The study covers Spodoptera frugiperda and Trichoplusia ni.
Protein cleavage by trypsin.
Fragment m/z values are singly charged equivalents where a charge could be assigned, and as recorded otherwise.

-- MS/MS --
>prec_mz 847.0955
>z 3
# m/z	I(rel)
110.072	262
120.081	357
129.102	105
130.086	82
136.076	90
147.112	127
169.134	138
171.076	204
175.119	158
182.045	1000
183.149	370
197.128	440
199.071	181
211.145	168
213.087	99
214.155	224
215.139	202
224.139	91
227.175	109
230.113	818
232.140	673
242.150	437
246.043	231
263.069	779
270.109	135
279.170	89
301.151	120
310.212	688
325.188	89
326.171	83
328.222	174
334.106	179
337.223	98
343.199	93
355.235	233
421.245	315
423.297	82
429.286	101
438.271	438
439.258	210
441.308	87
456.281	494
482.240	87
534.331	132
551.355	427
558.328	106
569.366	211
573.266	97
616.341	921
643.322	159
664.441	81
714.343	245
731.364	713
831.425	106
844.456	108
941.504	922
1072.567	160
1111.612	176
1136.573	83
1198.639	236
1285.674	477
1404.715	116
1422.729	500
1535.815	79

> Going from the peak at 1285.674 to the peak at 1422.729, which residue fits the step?
Gap: 137.055 | Match: histidine (H) | Residue mass: 137.059

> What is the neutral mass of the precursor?
By the relation M = (m/z − 1.00728) × 3, M is 2538.265 Da.

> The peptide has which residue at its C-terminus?
Arginine, i.e. R.

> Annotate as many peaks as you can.
y1 +R = 175.119; y2 +G = 232.140; y6 = 616.341; y7 +D = 731.364; y8 +I = 844.456; y9 +P = 941.504; y11 +GL = 1111.612; y12 +S = 1198.639; y13 +S = 1285.674; y14 +H = 1422.729; y15 +L = 1535.815; b2 +DM(+15.99) = 263.069; b3 +A = 334.106; y7-17 = 714.343; y14-18 = 1404.715; b2-64 = 199.071; b3-64 = 270.109; int TLL-18 = 310.212; int PID = 326.171; int TLL = 328.222; int LPID = 439.258; imm. H = 110.072

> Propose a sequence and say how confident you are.
#1 DM(+15.99)ADTLLEVLHSSGLPIDGVLDGR (99%)

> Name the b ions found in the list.
b2 and b3.

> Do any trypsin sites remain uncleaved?
Zero.

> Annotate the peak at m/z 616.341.
m/z: 616.341 | Ion: y6 | Description: the last 6 residues (GVLDGR), charge 1+

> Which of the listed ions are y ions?
y1, y2, y6, y7, y8, y9, y11, y12, y13, y14 and y15.